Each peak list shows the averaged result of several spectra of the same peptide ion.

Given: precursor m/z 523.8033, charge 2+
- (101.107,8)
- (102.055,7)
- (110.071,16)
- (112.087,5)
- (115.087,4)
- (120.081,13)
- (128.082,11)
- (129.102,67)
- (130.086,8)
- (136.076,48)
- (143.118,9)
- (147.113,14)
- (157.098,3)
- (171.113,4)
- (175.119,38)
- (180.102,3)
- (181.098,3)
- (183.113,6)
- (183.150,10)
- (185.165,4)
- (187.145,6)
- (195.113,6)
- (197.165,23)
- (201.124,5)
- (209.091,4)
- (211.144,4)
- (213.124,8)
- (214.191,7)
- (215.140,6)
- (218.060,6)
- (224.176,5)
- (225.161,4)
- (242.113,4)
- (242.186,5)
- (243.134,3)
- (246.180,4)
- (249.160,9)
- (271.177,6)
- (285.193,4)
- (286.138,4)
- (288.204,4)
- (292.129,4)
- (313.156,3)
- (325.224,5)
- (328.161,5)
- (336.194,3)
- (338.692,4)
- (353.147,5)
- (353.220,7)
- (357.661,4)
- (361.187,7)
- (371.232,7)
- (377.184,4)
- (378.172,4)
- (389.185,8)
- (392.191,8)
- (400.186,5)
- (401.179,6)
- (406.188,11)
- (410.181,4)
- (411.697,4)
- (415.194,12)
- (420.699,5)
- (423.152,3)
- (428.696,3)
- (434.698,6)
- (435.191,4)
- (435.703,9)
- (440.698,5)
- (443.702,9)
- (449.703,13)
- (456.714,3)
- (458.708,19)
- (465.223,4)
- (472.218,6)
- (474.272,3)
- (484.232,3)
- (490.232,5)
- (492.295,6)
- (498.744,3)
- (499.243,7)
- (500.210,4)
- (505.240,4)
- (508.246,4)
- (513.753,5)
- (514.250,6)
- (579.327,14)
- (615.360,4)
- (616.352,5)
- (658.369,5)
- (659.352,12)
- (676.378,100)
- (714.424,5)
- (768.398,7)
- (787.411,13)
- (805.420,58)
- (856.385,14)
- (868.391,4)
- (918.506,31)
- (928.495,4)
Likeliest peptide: KIEPSGFLR
Confidence: very high
Modified residues: none | Calculated monoisotopic mass: 1045.5920 Da | Bond coverage: 7 of 8 | Organism: Escherichia coli
Peaks accounted for: 101.107 [a1]; 102.055 [E immonium]; 112.087 [R-NH3 immonium]; 120.081 [F immonium]; 175.119 [y1]; 214.191 [a2]; 224.176 [b2-H2O]; 225.161 [b2-NH3]; 242.113 [PSG internal]; 242.186 [b2]; 271.177 [y2-NH3]; 288.204 [y2]; 292.129 [SGF internal]; 338.692 [y6++]; 353.220 [b3-H2O]; 371.232 [b3]; 389.185 [PSGF internal]; 492.295 [y4]; 579.327 [y5]; 658.369 [y6-H2O]; 659.352 [y6-NH3]; 676.378 [y6]; 787.411 [y7-H2O]; 805.420 [y7]; 918.506 [y8]

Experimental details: Taxonomy: Escherichia coli. Fragmentation used: HCD.